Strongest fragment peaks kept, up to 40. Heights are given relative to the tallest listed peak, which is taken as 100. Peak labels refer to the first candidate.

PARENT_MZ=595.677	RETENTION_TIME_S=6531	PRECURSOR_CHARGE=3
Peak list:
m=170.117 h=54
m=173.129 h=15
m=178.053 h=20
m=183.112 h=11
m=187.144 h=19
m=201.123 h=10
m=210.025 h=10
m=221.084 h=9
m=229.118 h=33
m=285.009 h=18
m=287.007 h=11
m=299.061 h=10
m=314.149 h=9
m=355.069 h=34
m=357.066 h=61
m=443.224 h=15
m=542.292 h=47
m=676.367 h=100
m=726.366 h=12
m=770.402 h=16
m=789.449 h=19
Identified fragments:
* 676.367 = y6
* 789.449 = y7
* 443.224 = b4
* 542.292 = b5
* 770.402 = b7
Possible peptides: {"[Carbamidomethyl]-ASINVLDLIIPPSFTK": "tentative"}
Precursor neutral mass: 1784.009 Da

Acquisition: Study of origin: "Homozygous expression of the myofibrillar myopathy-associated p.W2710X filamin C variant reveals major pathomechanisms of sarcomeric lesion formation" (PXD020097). This one is from Mus musculus. Sample conditions: material: soleus muscle fiber sarcoplasm, laser-microdissected; extract: tryptic digest. enzyme=trypsin. The instrument was Q Exactive.